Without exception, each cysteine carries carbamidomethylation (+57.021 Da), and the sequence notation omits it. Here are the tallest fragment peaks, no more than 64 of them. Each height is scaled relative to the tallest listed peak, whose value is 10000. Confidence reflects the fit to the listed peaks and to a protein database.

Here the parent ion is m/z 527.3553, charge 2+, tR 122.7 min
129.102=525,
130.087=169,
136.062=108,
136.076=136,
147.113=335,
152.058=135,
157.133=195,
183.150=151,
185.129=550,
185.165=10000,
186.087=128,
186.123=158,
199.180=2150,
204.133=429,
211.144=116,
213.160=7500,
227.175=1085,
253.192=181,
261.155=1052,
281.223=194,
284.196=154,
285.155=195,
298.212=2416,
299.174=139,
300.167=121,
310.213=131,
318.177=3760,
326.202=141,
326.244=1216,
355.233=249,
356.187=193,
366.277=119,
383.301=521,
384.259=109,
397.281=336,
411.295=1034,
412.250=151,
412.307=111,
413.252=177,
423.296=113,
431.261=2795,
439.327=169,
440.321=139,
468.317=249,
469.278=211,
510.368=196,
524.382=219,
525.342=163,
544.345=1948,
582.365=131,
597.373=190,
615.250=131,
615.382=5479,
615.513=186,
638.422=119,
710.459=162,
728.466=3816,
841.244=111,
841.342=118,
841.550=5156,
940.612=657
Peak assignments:
y1 +K	147.113
y2 +G	204.133
y3 +G	261.155
y4 +G	318.177
y5 +L	431.261
y6 +L	544.345
y7 +A	615.382
y8 +I	728.466
y9 +I	841.550
y10 +V	940.612
b2 +IV	213.160
b3 +I	326.244
b4 +I	439.327
b5 +A	510.368
y1-H2O	129.102
y1-NH3	130.087
y2-H2O	186.123
y4-H2O	300.167
a2	185.165
internal IA-CO	157.133
internal IA	185.129
internal II-CO	199.180
internal II	227.175
internal LLG	284.196
internal LGGG	285.155
internal IIA	298.212
internal ALLG	355.233
internal VIIA	397.281
internal IIAL	411.295
Candidate: IVIIALLGGGK
Certainty: 99%
Modifications: none; Precursor error: +0.3 ppm; Intensity explained: 91%; Bonds covered: 10 of 10; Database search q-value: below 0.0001; From protein: Zinc-binding dehydrogenase superfamily (Quinone oxidoreductase, NADPH dependent) (Rmet_0924, Q1LPW6); Protein positions: 243-253; Protein's organism: Cupriavidus metallidurans; Precursor neutral mass: 1052.696 Da

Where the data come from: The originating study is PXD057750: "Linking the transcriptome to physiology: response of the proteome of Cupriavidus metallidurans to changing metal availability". Source species: Cupriavidus metallidurans CH34. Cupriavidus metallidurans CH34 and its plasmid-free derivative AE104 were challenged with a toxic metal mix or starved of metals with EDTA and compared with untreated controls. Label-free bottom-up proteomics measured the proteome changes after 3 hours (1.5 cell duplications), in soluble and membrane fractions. Experimental condition: medium: Tris-buffered mineral salt medium with sodium gluconate. The digesting enzyme was trypsin. Instrument: Orbitrap Exploris 480; fragmentation: HCD.